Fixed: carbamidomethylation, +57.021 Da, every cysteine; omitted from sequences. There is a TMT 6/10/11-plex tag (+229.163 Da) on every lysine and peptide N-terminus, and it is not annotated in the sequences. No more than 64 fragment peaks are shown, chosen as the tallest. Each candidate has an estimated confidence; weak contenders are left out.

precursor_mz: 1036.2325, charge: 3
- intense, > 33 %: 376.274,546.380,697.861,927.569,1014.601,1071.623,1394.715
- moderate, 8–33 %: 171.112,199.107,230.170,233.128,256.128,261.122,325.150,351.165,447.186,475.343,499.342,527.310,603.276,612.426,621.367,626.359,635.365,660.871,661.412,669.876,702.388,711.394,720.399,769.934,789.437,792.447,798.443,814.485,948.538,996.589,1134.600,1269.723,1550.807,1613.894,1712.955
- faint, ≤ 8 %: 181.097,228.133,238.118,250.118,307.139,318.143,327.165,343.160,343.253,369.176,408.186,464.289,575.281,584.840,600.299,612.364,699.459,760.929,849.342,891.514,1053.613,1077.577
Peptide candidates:
- IGVISDLSGPTSTVGVPYGEGVMDAVK, very strong, 99%
Calculated mass: 3105.6673 Da
Precursor mass error: +2.7 ppm
Matched intensity: 76%
Bonds covered: 21 of 26
Measured neutral mass: 3105.676 Da
Order not fixed by the main ion series: G2-V3, P10-T11, S12-V14, P17-Y18
Explained peaks: 376.274 is y1, 475.343 is y2, 546.380 is y3, 661.412 is y4, 792.447 is y5, 891.514 is y6, 948.538 is y7, 1077.577 is y8, 1134.600 is y9, 1394.715 is y11, 697.861 is y11++, 1550.807 is y13, 343.253 is b1, 499.342 is b3, 612.426 is b4, 699.459 is b5, 814.485 is b6, 927.569 is b7, 1014.601 is b8, 1071.623 is b9, 1269.723 is b11, 1613.894 is b15, 1712.955 is b16, 996.589 is b8-H2O, 1053.613 is b9-H2O, 171.112 is int(AV), 181.097 is int(PT-H2O), 199.107 is int(PT), 233.128 is int(PY-CO), 238.118 is int(GPT-H2O), 256.128 is int(GPT), 261.122 is int(PY), 318.143 is int(PYG), 343.160 is int(SGPT), 447.186 is int(PYGE), 603.276 is int(PYGEGV), 230.170 is intact tag

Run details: Derived from Oceanidesulfovibrio marinus. The sample: run type: fraction series; strain: CS1; material: cells. For digestion, trypsin was used. Peptides were fragmented with HCD and the spectra were recorded on Q Exactive Plus.